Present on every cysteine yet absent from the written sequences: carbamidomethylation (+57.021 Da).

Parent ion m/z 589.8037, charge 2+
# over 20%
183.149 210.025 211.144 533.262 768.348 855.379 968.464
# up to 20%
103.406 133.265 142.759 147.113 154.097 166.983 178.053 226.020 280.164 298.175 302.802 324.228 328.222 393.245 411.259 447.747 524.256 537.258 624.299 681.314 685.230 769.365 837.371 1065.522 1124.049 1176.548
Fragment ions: 537.258 -> y5, 624.299 -> y6, 681.314 -> y7, 768.348 -> y8, 855.379 -> y9, 968.464 -> y10, 1065.522 -> y11, 533.262 -> y11^2+, 211.144 -> b2, 324.228 -> b3, 411.259 -> b4, 837.371 -> y9-H2O, 524.256 -> y11-H2O^2+, 393.245 -> b4-H2O, 183.149 -> a2, 280.164 -> internal PIS-H2O, 298.175 -> internal PIS
Match: LPISSGSTSSSR
Confidence in the match: 0.99
Competing matches: none in contention
Mods: none | Molecular formula: C47H83N15O20 | Precursor mass error: -0.9 ppm | Bonds covered: 7 of 11 | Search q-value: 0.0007 | Order not fixed by the main ion series: T8-R12

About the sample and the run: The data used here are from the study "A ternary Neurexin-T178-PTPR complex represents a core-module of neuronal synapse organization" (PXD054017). Species listed for the study: Mus musculus and Rattus norvegicus. Experimental condition: genotype: T178B knockdown (shRNA); treatment: affinity purification with anti-PTPRS; method: Q Exactive HF-X, HCD top25. Enzyme used for proteolysis: trypsin.